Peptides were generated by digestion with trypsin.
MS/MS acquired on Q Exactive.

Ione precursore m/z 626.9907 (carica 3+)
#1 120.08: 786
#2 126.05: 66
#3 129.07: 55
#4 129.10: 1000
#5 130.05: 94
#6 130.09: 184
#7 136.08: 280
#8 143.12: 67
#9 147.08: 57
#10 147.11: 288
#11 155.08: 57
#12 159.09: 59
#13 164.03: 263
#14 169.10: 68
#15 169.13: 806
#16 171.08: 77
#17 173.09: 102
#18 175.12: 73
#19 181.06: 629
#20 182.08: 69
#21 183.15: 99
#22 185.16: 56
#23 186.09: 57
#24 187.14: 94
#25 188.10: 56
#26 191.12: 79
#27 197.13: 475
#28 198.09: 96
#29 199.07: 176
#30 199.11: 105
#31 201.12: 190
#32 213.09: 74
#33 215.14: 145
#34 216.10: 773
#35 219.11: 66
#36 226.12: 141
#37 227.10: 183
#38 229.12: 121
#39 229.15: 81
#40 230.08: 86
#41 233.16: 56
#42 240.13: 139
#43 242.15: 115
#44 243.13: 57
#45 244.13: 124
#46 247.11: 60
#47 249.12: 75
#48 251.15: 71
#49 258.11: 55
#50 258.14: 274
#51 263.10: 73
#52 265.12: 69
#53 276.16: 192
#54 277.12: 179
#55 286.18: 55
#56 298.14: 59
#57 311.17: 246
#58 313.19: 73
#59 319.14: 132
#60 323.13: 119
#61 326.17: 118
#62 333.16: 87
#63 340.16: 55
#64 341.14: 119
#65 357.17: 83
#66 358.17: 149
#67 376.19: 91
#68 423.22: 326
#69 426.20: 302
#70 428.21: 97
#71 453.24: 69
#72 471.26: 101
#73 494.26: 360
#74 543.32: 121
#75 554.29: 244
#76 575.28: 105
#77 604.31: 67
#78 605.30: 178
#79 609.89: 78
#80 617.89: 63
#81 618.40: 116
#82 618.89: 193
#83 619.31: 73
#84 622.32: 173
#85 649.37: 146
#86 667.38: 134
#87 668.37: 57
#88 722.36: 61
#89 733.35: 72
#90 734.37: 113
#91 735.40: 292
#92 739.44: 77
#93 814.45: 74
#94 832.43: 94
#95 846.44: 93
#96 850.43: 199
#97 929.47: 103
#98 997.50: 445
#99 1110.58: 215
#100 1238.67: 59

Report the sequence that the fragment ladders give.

The precursor at m/z 626.9907, charge 3+, has a neutral mass of 1877.950 Da.

y series read C-terminus first; origin at water plus a proton (19.018):
y1 147.11: +128.09 = K
y2 276.16: +129.05 = E
y3 423.22: +147.06 = F
y4 494.26: +71.04 = A
y5 622.32: +128.06 = Q
y6 735.40: +113.08 = L/I
y7 850.43: +115.03 = D
y8 997.50: +147.07 = F
y9 1110.58: +113.08 = L/I
y10 1238.67: +128.09 = K
Beyond the last y ion, up to the whole peptide (MH+): 640.29 = a gap (residues unknown)

So far the sequence reads [640.29 Da]KLFDLQAFEK, with masses in place of the unread parts. L is written for L/I.

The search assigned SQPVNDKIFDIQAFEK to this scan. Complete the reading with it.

640.29 Da is SQPVND, whose residues add up to 640.282.
Peptide mass: 1877.952 Da (calculated).

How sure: 99%
Peak labels: 147.11 (y1) | 276.16 (y2) | 423.22 (y3) | 494.26 (y4) | 622.32 (y5) | 735.40 (y6) | 850.43 (y7) | 997.50 (y8) | 1110.58 (y9) | 1238.67 (y10) | 832.43 (y14 2+) | 216.10 (b2) | 129.10 (y1-H2O) | 130.09 (y1-NH3) | 258.14 (y2-H2O) | 604.31 (y5-H2O) | 605.30 (y5-NH3) | 198.09 (b2-H2O) | 199.07 (b2-NH3) | 376.19 (b7-H2O 2+) | 188.10 (a2) | 311.17 (int(PVN)) | 313.19 (int(IQA)) | 357.17 (int(DIQ)) | 358.17 (int(NDK)) | 426.20 (int(PVND)) | 428.21 (int(DIQA)) | 471.26 (int(NDKI)) | 554.29 (int(PVNDK)) | 667.38 (int(PVNDKI)) | 120.08 (imm. F)